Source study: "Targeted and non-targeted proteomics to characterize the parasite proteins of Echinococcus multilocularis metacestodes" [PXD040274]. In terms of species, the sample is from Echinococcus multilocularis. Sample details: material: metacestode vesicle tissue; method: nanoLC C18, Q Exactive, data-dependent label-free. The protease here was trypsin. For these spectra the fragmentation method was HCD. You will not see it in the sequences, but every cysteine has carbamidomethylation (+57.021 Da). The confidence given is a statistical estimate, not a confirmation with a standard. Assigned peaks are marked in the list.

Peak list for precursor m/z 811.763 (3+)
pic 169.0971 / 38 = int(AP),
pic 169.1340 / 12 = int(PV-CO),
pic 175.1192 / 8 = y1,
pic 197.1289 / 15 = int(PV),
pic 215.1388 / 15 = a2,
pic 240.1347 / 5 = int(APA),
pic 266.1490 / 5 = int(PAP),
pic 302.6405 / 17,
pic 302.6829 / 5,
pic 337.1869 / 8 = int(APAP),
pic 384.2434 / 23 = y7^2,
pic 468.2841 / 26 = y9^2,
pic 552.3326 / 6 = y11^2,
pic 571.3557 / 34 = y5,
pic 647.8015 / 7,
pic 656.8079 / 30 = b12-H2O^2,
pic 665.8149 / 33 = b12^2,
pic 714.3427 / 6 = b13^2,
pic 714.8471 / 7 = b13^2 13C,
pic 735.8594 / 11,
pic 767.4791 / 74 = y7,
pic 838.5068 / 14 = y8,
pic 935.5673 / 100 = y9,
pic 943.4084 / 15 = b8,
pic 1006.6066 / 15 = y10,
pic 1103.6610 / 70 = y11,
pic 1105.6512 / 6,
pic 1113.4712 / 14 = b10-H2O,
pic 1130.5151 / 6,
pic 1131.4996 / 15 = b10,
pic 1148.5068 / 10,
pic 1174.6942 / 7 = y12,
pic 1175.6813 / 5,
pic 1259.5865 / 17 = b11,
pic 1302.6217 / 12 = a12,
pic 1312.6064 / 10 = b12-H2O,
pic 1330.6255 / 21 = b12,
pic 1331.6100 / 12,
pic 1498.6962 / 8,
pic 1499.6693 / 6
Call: ELNEGREDSTKAPAPAPVPVTVR (90%)
Molecular formula: C104H173N31O36; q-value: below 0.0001; Residues whose order the peaks leave open: E1-D8, S9-T10, P17-V18, P19-V22